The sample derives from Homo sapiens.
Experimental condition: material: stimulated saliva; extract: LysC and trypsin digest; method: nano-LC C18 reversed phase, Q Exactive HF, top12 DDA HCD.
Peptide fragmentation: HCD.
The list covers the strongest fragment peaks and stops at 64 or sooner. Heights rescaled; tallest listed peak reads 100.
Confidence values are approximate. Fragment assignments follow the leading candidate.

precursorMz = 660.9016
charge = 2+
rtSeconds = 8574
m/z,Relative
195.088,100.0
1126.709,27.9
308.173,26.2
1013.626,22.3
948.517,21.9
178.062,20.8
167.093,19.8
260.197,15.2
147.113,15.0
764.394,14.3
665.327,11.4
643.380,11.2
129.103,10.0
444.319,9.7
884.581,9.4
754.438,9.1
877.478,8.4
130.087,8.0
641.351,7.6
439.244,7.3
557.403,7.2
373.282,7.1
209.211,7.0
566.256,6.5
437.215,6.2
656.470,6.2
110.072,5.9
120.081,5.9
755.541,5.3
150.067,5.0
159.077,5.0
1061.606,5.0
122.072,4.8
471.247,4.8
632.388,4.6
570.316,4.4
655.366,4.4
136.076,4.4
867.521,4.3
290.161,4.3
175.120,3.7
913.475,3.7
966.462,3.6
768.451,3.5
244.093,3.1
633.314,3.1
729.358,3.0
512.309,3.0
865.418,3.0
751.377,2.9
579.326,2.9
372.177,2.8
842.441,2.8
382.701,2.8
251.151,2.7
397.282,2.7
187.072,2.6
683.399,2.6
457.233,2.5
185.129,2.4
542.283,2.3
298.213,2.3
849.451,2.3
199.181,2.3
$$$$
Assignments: y1 +K at 147.113 | y2 +L at 260.197 | y3 +L at 373.282 | y4 +A at 444.319 | y5 +L at 557.403 | y6 +V at 656.470 | y7 +V at 755.541 | y8 +E at 884.581 | y9 +E at 1013.626 | y10 +L at 1126.709 | y11 2+ +H at 632.388 | b2 +GH at 195.088 | b3 +L at 308.173 | b4 +E at 437.215 | b5 +E at 566.256 | b6 +V at 665.327 | b7 +V at 764.394 | b7 2+ at 382.701 | b8 +L at 877.478 | b8 2+ at 439.244 | b9 +A at 948.517 | b10 +L at 1061.606 | y1-H2O at 129.103 | y1-NH3 at 130.087 | b3-H2O at 290.161 | a2 at 167.093 | int LA at 185.129 | int HL at 251.151 | int LAL at 298.213 | int LEE at 372.177 | int VLAL at 397.282 | int EEVV at 457.233 | int LEEV at 471.247 | imm H at 110.072
Possible identities: {"GHLEEVVLALLK": 0.99}
Mods: none | Calculated monoisotopic mass: 1319.7813 Da | Precursor mass error: +5.6 ppm | Cleavages seen: 11 of 11 | Source protein: Annexin A1 (ANXA1, P04083) | Residues: 102-113 | Organism: Homo sapiens | Precursor neutral mass: 1319.789 Da